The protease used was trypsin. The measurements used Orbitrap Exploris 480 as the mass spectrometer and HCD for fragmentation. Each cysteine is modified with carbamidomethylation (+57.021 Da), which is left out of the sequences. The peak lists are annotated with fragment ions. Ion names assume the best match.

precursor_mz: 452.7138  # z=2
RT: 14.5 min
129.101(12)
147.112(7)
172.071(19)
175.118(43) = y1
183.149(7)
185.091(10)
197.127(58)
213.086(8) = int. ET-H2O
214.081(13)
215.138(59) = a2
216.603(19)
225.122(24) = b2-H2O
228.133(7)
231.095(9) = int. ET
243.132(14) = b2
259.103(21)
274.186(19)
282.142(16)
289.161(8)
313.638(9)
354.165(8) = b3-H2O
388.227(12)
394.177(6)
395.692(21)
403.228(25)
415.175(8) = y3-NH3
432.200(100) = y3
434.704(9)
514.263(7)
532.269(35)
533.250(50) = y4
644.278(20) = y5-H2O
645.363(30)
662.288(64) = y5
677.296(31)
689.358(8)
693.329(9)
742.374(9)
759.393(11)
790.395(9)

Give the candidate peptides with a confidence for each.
{"ELETPCR": 0.99}

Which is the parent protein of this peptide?
P-granule-associated protein deps-1 (deps-1, Q9N303), residues 515 to 521.

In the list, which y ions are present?
y1, y3, y4 and y5.

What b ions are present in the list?
b2.